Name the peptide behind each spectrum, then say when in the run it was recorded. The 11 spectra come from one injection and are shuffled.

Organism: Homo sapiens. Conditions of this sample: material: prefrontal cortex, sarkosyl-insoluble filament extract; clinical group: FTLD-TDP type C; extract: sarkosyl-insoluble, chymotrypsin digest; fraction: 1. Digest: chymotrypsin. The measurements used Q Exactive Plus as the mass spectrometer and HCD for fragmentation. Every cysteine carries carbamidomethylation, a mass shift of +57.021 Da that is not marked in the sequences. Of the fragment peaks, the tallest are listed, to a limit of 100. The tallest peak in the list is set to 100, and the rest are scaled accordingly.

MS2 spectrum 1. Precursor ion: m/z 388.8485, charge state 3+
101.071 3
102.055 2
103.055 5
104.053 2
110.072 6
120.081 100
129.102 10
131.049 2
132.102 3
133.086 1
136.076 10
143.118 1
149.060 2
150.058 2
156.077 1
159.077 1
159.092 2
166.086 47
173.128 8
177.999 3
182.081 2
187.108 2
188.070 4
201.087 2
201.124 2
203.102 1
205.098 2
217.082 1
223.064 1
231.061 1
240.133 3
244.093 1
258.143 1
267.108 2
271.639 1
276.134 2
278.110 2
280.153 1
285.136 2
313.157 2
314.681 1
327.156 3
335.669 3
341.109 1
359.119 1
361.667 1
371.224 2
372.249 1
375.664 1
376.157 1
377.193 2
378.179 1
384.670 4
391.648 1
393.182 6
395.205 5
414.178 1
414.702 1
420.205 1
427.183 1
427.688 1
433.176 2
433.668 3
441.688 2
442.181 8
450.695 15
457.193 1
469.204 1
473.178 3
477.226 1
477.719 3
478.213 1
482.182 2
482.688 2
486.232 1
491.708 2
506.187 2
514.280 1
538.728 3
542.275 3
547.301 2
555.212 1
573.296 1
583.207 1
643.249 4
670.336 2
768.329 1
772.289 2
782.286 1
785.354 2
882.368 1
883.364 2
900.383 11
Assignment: KEHFQDDVF
Probability: 99%
Marked peaks: 166.086 [y1]; 258.143 [b2]; 395.205 [b3]; 542.275 [b4]; 271.639 [b4++]; 670.336 [b5]; 335.669 [b5++]; 785.354 [b6]; 393.182 [b6++]; 900.383 [b7]; 450.695 [b7++]; 240.133 [b2-H2O]; 377.193 [b3-H2O]; 378.179 [b3-NH3]; 327.156 [b5-NH3++]; 768.329 [b6-NH3]; 384.670 [b6-NH3++]; 882.368 [b7-H2O]; 883.364 [b7-NH3]; 441.688 [b7-H2O++]; 442.181 [b7-NH3++]; 491.708 [b8-NH3++]; 514.280 [a4]; 231.061 [internal DD]; 244.093 [internal QD]; 267.108 [internal EH]; 276.134 [internal FQ]; 285.136 [internal HF]; 359.119 [internal QDD]; 414.178 [internal EHF]; 506.187 [internal FQDD]; 101.071 [Q immonium]; 102.055 [E immonium]; 110.072 [H immonium]; 120.081 [F immonium]
RT (min): 47.3

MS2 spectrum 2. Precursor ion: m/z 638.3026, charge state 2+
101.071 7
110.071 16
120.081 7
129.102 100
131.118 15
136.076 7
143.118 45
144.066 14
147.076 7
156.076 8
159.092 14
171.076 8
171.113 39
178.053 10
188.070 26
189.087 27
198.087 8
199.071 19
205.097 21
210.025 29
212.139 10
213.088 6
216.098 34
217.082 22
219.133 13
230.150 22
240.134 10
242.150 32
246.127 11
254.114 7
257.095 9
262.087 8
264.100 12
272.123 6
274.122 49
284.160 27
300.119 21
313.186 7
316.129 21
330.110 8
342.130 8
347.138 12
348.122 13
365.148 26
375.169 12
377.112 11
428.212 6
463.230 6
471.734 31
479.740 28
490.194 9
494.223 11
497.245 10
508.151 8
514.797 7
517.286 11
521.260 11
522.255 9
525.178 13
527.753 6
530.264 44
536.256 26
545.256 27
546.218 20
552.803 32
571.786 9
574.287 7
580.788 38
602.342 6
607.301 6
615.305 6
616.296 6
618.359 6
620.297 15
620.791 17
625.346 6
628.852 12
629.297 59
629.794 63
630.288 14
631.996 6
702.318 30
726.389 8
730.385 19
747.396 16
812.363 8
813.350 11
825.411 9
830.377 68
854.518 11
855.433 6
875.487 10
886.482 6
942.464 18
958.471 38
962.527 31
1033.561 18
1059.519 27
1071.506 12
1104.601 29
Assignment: DTTKQRPDEW
Probability: 99%
Marked peaks: 205.097 [y1]; 546.218 [y4]; 702.318 [y5]; 830.377 [y6]; 958.471 [y7]; 479.740 [y7++]; 1059.519 [y8]; 530.264 [y8++]; 580.788 [y9++]; 217.082 [b2]; 574.287 [b5]; 730.385 [b6]; 942.464 [b8]; 471.734 [b8++]; 1071.506 [b9]; 536.256 [b9++]; 316.129 [y2-H2O]; 812.363 [y6-H2O]; 813.350 [y6-NH3]; 521.260 [y8-H2O++]; 571.786 [y9-H2O++]; 199.071 [b2-H2O]; 300.119 [b3-H2O]; 428.212 [b4-H2O]; 189.087 [a2]; 629.297 [prec-H2O++]; 212.139 [internal TK-H2O]; 213.088 [internal PD]; 230.150 [internal TK]; 342.130 [internal PDE]; 497.245 [internal QRPD]; 101.071 [Q immonium]; 159.092 [W immonium]; 629.794 [prec-H2O++ isotope]
RT (min): 26.2

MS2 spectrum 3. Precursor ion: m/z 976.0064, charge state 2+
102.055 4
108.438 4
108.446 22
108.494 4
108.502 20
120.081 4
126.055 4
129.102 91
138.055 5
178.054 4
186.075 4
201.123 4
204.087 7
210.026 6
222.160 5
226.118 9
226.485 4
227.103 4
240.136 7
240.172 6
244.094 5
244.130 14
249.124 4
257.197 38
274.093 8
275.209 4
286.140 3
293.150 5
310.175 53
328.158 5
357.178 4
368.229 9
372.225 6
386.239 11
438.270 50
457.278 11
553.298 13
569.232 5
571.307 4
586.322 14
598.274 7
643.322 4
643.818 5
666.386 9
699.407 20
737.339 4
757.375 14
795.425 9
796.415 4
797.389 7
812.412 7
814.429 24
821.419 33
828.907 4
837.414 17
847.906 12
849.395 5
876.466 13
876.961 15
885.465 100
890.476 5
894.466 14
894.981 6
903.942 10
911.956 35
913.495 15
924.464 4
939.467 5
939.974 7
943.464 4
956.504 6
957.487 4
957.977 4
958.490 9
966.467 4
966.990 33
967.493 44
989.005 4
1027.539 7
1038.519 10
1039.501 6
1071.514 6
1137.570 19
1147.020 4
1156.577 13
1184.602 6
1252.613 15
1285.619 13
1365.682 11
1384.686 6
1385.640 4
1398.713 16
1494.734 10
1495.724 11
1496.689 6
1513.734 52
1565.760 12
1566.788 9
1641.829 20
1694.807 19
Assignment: KKEAELDVNEELDKKY
Probability: 99%
Marked peaks: 310.175 [y2]; 438.270 [y3]; 553.298 [y4]; 666.386 [y5]; 795.425 [y6]; 924.464 [y7]; 1038.519 [y8]; 1137.570 [y9]; 1252.613 [y10]; 1365.682 [y11]; 1494.734 [y12]; 1565.760 [y13]; 1694.807 [y14]; 847.906 [y14++]; 911.956 [y15++]; 257.197 [b2]; 386.239 [b3]; 457.278 [b4]; 586.322 [b5]; 699.407 [b6]; 814.429 [b7]; 913.495 [b8]; 1027.539 [b9]; 1156.577 [b10]; 1285.619 [b11]; 643.322 [b11++]; 1398.713 [b12]; 1513.734 [b13]; 757.375 [b13++]; 1641.829 [b14]; 821.419 [b14++]; 885.465 [b15++]; 293.150 [y2-NH3]; 240.172 [b2-NH3]; 368.229 [b3-H2O]; 796.415 [b7-H2O]; 797.389 [b7-NH3]; 1495.724 [b13-H2O]; 1496.689 [b13-NH3]; 812.412 [b14-H2O++]; 876.466 [b15-H2O++]; 876.961 [b15-NH3++]; 966.990 [prec-H2O++]; 967.493 [prec-NH3++]; 244.094 [internal NE]; 244.130 [internal DK]; 372.225 [internal DKK]; 102.055 [E immonium]; 643.818 [b11++ isotope]
RT (min): 44.5

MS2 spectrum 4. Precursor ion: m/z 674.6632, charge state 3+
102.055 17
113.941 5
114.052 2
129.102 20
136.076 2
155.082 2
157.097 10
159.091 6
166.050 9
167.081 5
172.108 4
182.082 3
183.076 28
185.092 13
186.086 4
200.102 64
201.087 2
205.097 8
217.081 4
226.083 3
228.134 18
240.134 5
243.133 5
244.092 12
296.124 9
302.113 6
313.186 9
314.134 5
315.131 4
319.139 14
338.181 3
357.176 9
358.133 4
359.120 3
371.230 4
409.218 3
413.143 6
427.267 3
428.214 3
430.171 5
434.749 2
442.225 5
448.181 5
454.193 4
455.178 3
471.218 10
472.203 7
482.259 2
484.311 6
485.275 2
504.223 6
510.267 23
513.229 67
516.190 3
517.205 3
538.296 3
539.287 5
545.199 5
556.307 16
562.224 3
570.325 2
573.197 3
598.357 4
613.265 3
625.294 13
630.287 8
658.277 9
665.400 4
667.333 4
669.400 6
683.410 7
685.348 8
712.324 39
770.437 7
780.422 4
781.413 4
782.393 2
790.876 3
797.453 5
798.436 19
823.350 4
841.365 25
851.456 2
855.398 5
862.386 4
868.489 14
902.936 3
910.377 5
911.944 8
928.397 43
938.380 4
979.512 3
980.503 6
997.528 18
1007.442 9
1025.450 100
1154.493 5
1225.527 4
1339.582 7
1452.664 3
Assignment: AQLEKINAEPSESDTARY
Probability: 99%
Marked peaks: 182.082 [y1]; 338.181 [y2]; 409.218 [y3]; 510.267 [y4]; 625.294 [y5]; 712.324 [y6]; 841.365 [y7]; 928.397 [y8]; 1025.450 [y9]; 513.229 [y9++]; 1154.493 [y10]; 1225.527 [y11]; 613.265 [y11++]; 1339.582 [y12]; 1452.664 [y13]; 790.876 [y14++]; 855.398 [y15++]; 911.944 [y16++]; 200.102 [b2]; 313.186 [b3]; 442.225 [b4]; 570.325 [b5]; 683.410 [b6]; 797.453 [b7]; 868.489 [b8]; 434.749 [b8++]; 997.528 [b9]; 823.350 [y7-H2O]; 910.377 [y8-H2O]; 1007.442 [y9-H2O]; 504.223 [y9-H2O++]; 902.936 [y16-H2O++]; 183.076 [b2-NH3]; 665.400 [b6-H2O]; 780.422 [b7-NH3]; 851.456 [b8-NH3]; 979.512 [b9-H2O]; 980.503 [b9-NH3]; 539.287 [b10-NH3++]; 172.108 [a2]; 157.097 [internal PS-CO]; 167.081 [internal PS-H2O]; 185.092 [internal PS]; 186.086 [internal NA]; 201.087 [internal AE]; 217.081 [internal SE]; 228.134 [internal IN]; 243.133 [internal LE]; 296.124 [internal EPS-H2O]; 314.134 [internal EPS]; 315.131 [internal NAE]; 371.230 [internal LEK]; 427.267 [internal KINA]; 428.214 [internal INAE]; 484.311 [internal LEKI]; 516.190 [internal PSESD]; 102.055 [E immonium]; 136.076 [Y immonium]
RT (min): 45.8

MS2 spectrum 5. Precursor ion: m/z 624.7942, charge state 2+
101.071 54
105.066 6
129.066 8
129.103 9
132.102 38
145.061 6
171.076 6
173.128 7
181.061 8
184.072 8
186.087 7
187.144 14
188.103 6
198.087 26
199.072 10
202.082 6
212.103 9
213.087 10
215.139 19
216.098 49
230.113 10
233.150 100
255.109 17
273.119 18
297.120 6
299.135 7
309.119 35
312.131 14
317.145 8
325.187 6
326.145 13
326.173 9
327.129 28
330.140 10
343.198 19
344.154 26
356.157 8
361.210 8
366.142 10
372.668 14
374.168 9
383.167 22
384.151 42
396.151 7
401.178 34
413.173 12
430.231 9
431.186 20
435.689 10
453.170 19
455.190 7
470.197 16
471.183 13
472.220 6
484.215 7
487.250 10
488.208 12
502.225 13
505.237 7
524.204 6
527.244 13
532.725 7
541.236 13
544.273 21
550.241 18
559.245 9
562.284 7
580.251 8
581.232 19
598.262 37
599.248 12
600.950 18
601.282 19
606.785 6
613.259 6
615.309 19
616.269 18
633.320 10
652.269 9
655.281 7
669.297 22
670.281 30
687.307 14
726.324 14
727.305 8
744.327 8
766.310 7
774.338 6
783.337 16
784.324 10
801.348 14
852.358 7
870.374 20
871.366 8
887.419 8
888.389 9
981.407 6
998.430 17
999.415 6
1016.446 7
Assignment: QSQGSQAGGSQTL
Probability: 99%
Marked peaks: 132.102 [y1]; 233.150 [y2]; 361.210 [y3]; 562.284 [y6]; 633.320 [y7]; 216.098 [b2]; 344.154 [b3]; 401.178 [b4]; 488.208 [b5]; 616.269 [b6]; 687.307 [b7]; 744.327 [b8]; 801.348 [b9]; 888.389 [b10]; 1016.446 [b11]; 215.139 [y2-H2O]; 343.198 [y3-H2O]; 430.231 [y4-H2O]; 487.250 [y5-H2O]; 544.273 [y6-H2O]; 615.309 [y7-H2O]; 887.419 [y10-H2O]; 198.087 [b2-H2O]; 199.072 [b2-NH3]; 326.145 [b3-H2O]; 327.129 [b3-NH3]; 383.167 [b4-H2O]; 384.151 [b4-NH3]; 470.197 [b5-H2O]; 471.183 [b5-NH3]; 598.262 [b6-H2O]; 599.248 [b6-NH3]; 669.297 [b7-H2O]; 670.281 [b7-NH3]; 727.305 [b8-NH3]; 783.337 [b9-H2O]; 784.324 [b9-NH3]; 870.374 [b10-H2O]; 998.430 [b11-H2O]; 999.415 [b11-NH3]; 101.071 [a1]; 188.103 [a2]; 129.066 [internal AG]; 145.061 [internal GS]; 184.072 [internal GGS-H2O]; 186.087 [internal QG]; 202.082 [internal GGS]; 212.103 [internal QT-H2O]; 230.113 [internal QT]; 255.109 [internal SQG-H2O]; 273.119 [internal SQG]; 299.135 [internal SQT-H2O]; 317.145 [internal SQT]; 330.140 [internal GGSQ]; 374.168 [internal GSQT]
RT (min): 20.0

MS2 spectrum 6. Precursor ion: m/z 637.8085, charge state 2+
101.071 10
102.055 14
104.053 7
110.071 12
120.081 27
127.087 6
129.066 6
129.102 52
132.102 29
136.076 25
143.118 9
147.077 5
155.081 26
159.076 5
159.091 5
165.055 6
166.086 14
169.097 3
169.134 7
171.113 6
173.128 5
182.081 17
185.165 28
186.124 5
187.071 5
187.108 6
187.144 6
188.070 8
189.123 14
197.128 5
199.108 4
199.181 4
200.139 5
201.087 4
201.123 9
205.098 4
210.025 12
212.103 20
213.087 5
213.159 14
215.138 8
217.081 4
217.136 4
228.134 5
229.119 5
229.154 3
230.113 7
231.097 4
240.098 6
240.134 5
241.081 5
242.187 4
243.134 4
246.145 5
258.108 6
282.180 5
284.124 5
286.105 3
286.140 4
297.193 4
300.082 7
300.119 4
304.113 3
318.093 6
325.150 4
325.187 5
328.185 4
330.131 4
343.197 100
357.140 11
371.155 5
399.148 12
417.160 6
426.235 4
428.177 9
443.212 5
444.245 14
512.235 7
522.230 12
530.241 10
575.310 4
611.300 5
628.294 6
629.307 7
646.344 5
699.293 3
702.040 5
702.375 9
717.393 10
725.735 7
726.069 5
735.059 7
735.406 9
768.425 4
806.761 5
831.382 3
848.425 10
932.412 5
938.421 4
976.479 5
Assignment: LVDDSVSDTPGGL
Probability: 99%
Marked peaks: 132.102 [y1]; 189.123 [y2]; 246.145 [y3]; 343.197 [y4]; 444.245 [y5]; 213.159 [b2]; 328.185 [b3]; 443.212 [b4]; 530.241 [b5]; 629.307 [b6]; 831.382 [b8]; 932.412 [b9]; 171.113 [y2-H2O]; 228.134 [y3-H2O]; 325.187 [y4-H2O]; 426.235 [y5-H2O]; 628.294 [y7-H2O]; 512.235 [b5-H2O]; 611.300 [b6-H2O]; 185.165 [a2]; 212.103 [internal PGG]; 286.105 [internal SDT-H2O]; 300.082 [internal DDS-H2O]; 304.113 [internal SDT]; 318.093 [internal DDS]; 330.131 [internal VDD]; 371.155 [internal DTPG]; 417.160 [internal VDDS]
RT (min): 69.3

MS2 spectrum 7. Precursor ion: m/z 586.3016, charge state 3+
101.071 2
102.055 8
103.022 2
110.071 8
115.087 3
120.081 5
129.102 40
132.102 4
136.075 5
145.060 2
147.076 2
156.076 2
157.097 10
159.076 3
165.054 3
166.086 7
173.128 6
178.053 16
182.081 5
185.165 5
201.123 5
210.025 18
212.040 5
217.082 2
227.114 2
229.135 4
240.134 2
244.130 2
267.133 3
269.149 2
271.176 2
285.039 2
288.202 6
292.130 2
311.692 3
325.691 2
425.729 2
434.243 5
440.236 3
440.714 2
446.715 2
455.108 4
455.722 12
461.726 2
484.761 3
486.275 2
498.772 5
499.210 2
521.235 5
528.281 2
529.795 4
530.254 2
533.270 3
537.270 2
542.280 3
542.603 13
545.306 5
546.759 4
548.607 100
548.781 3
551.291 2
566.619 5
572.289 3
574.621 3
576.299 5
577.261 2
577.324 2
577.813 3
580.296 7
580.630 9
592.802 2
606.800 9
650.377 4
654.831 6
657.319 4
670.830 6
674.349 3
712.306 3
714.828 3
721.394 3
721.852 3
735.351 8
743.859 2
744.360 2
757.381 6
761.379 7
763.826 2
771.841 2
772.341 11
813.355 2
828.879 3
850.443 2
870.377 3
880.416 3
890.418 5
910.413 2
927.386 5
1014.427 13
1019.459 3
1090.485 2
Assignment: SRGRPLAEESEQERL
Probability: 99%
Marked peaks: 132.102 [y1]; 288.202 [y2]; 545.306 [y4]; 674.349 [y5]; 761.379 [y6]; 890.418 [y7]; 1019.459 [y8]; 757.381 [y13++]; 229.135 [b4++]; 434.243 [b8++]; 542.280 [b10++]; 606.800 [b11++]; 670.830 [b12++]; 735.351 [b13++]; 271.176 [y2-NH3]; 528.281 [y4-NH3]; 657.319 [y5-NH3]; 744.360 [y6-NH3]; 227.114 [b2-NH3]; 440.236 [b4-NH3]; 269.149 [b5-NH3++]; 650.377 [b6-NH3]; 325.691 [b6-NH3++]; 850.443 [b8-NH3]; 425.729 [b8-NH3++]; 533.270 [b10-H2O++]; 580.296 [prec-H2O+++]; 580.630 [prec-NH3+++]; 101.071 [Q immonium]; 102.055 [E immonium]
RT (min): 28.1

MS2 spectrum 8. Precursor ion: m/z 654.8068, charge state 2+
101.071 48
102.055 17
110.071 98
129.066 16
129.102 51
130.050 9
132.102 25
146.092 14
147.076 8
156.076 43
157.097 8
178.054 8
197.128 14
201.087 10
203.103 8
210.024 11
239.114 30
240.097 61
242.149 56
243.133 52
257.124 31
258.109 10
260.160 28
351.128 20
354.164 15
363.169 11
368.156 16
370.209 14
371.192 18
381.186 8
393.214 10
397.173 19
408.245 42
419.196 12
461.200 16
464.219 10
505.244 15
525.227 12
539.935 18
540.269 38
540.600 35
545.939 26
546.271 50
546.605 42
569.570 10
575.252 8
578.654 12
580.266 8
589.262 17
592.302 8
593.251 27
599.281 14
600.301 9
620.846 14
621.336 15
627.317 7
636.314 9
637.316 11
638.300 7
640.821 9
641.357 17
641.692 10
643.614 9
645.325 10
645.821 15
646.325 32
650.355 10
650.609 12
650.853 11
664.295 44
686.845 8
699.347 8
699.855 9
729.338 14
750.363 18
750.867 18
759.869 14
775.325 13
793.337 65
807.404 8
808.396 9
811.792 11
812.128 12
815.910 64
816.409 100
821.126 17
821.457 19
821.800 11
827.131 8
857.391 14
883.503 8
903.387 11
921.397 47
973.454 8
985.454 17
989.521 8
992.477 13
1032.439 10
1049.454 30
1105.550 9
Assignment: KSM(+15.99)TEAEQQQL
Probability: 99%
Marked peaks: 132.102 [y1]; 260.160 [y2]; 645.325 [y5]; 363.169 [b3]; 464.219 [b4]; 664.295 [b6]; 793.337 [b7]; 397.173 [b7++]; 921.397 [b8]; 461.200 [b8++]; 1049.454 [b9]; 525.227 [b9++]; 589.262 [b10++]; 242.149 [y2-H2O]; 243.133 [y2-NH3]; 370.209 [y3-H2O]; 371.192 [y3-NH3]; 575.252 [b5-H2O]; 600.301 [b6-CH4SO]; 729.338 [b7-CH4SO]; 775.325 [b7-H2O]; 903.387 [b8-H2O]; 985.454 [b9-CH4SO]; 101.071 [Q immonium]; 102.055 [E immonium]
RT (min): 19.7

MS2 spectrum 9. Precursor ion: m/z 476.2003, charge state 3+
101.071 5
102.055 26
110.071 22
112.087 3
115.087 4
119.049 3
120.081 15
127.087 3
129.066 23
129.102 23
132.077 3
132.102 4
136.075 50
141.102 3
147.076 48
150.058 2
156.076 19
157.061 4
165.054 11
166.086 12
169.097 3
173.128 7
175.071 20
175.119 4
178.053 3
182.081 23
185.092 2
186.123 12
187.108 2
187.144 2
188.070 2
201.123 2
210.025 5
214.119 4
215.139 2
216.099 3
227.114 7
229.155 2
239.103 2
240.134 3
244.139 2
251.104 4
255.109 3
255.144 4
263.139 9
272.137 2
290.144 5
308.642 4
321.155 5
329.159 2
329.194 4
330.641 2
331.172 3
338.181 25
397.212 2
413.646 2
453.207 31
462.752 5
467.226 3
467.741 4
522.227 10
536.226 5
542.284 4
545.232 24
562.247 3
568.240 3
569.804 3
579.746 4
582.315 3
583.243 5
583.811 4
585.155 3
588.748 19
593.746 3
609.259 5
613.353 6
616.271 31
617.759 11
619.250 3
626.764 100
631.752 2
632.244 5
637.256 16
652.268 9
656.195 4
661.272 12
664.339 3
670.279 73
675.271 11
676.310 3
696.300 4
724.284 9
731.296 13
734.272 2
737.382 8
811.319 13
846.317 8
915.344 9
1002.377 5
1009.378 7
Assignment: SSSRYDDYDRY
Probability: 99%
Marked peaks: 182.081 [y1]; 338.181 [y2]; 453.207 [y3]; 616.271 [y4]; 308.642 [y4++]; 731.296 [y5]; 846.317 [y6]; 1009.378 [y7]; 583.243 [y8++]; 626.764 [y9++]; 670.279 [y10++]; 175.071 [b2]; 811.319 [b7]; 321.155 [y2-NH3]; 617.759 [y9-H2O++]; 661.272 [y10-H2O++]; 157.061 [b2-H2O]; 147.076 [a2]; 244.139 [internal SR]; 272.137 [internal DR]; 331.172 [internal SSR]; 522.227 [internal SRYD]; 112.087 [R-NH3 immonium]; 136.075 [Y immonium]
RT (min): 29.5

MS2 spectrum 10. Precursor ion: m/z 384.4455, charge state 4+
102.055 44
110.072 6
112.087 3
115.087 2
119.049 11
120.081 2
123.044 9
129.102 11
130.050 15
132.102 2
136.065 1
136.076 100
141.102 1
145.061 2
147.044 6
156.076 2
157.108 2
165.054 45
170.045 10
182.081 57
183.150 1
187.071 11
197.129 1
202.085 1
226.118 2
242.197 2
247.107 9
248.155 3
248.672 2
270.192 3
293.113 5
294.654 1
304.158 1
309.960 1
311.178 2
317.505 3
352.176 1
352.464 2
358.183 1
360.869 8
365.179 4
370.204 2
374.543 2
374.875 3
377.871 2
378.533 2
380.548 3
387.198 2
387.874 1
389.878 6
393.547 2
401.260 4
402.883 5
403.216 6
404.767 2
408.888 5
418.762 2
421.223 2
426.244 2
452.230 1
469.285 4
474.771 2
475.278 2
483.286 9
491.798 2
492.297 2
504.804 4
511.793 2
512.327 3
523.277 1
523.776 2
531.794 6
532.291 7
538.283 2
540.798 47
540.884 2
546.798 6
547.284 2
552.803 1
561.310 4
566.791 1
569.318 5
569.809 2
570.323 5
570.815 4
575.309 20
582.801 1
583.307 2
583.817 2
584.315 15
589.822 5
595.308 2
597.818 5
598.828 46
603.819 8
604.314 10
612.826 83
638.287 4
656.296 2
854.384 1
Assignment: RINKPRAEDSGEY
Probability: 99%
Marked peaks: 182.081 [y1]; 270.192 [b2]; 512.327 [b4]; 418.762 [b7++]; 483.286 [b8++]; 540.798 [b9++]; 360.869 [b9+++]; 584.315 [b10++]; 389.878 [b10+++]; 612.826 [b11++]; 408.888 [b11+++]; 293.113 [y2-H2O]; 248.155 [b4-NH3++]; 474.771 [b8-NH3++]; 531.794 [b9-H2O++]; 532.291 [b9-NH3++]; 575.309 [b10-H2O++]; 603.819 [b11-H2O++]; 604.314 [b11-NH3++]; 242.197 [a2]; 145.061 [internal SG]; 187.071 [internal GE]; 656.296 [internal PRAEDS]; 102.055 [E immonium]; 112.087 [R-NH3 immonium]; 136.076 [Y immonium]
RT (min): 15.2

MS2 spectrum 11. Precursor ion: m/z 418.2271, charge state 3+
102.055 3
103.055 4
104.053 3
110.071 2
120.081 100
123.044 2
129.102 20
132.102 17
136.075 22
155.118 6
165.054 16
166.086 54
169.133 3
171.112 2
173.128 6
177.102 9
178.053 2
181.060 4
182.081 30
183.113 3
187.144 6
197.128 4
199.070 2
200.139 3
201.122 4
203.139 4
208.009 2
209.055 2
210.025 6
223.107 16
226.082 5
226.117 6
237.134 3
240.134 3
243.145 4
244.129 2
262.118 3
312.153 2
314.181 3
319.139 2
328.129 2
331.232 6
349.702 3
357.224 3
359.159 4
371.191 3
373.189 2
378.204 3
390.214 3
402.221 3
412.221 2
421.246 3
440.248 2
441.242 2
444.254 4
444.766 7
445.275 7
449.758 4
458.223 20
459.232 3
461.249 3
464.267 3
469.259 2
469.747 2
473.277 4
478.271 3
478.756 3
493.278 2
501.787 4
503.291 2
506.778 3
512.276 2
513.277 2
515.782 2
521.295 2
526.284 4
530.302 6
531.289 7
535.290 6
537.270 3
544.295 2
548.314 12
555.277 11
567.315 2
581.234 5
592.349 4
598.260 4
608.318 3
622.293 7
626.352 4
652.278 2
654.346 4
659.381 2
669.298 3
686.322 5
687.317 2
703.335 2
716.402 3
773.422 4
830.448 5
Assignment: RISSSKGSLGGGF
Probability: 99%
Marked peaks: 166.086 [y1]; 223.107 [y2]; 537.270 [y6]; 357.224 [b3]; 444.254 [b4]; 531.289 [b5]; 659.381 [b6]; 716.402 [b7]; 402.221 [b8++]; 515.782 [b11++]; 544.295 [b12++]; 262.118 [y3-H2O]; 319.139 [y4-H2O]; 513.277 [b5-H2O]; 349.702 [b7-H2O++]; 449.758 [b9-H2O++]; 478.271 [b10-H2O++]; 478.756 [b10-NH3++]; 506.778 [b11-H2O++]; 535.290 [b12-H2O++]; 503.291 [a5]; 412.221 [prec-H2O+++]; 120.081 [F immonium]
RT (min): 33.9